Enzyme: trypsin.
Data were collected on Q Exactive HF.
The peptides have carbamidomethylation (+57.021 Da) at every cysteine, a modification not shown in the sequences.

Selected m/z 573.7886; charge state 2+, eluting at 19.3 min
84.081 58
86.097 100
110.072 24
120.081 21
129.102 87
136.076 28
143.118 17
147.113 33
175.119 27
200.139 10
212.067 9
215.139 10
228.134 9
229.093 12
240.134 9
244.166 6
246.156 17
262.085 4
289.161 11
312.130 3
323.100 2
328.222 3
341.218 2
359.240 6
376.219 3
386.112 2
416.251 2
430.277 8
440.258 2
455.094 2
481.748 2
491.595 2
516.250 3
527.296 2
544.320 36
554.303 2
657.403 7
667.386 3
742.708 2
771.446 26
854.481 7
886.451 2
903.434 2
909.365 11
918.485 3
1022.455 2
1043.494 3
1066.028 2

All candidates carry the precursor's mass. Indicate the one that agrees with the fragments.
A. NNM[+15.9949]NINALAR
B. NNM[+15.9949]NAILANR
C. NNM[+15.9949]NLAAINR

A; NNM[+15.9949]NINALAR.

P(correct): 0.99
Assigned peaks: 86.097 imm(L/I); 544.320 y5; 175.119 y1; 771.446 y7; 246.156 y2; 229.093 b2; 212.067 b2-NH3; 430.277 y4; 854.481 y8-CH4SO; 657.403 y6; 359.240 y3; 312.130 b3-CH4SO; 918.485 y8; 527.296 y5-NH3